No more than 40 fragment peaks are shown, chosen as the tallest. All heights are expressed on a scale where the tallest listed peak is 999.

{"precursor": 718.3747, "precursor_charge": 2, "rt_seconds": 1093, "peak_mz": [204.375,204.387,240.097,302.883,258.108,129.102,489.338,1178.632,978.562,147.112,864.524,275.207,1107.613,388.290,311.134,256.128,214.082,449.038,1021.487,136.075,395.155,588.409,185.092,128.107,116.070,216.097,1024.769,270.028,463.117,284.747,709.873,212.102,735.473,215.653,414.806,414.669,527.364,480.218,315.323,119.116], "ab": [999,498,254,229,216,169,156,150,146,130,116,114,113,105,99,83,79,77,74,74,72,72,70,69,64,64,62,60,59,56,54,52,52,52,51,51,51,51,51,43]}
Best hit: PC(cam)AENEFVTLKK, 90%
Mods: carbamidomethylation on C2 | Elemental formula: C63H102N16O20S | Monoisotopic mass: 1434.7177 Da | Error: +11.9 ppm | Intensity explained: 26% | Bonds covered: 10 of 11 | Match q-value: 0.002 | Protein match: Keratin, type II cuticular Hb2 (Krt82, Q99M74) | Position in protein: 214-225 | Precursor neutral mass: 1434.735 Da | Stretches of unproven order: P1-C2
Assigned peaks: y1-H2O = 129.10 | y1 = 147.11 | y2 = 275.21 | y3 = 388.29 | y4 = 489.34 | y5 = 588.41 | y6 = 735.47 | y7 = 864.52 | y8 = 978.56 | y9 = 1107.61 | y10 = 1178.63

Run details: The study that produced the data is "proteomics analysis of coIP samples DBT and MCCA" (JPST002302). Species: Mus musculus. Experimental condition: genotype: wild type; treatment: IgG control pull-down. Digestion: trypsin. Which instrument and fragmentation? Q Exactive and HCD.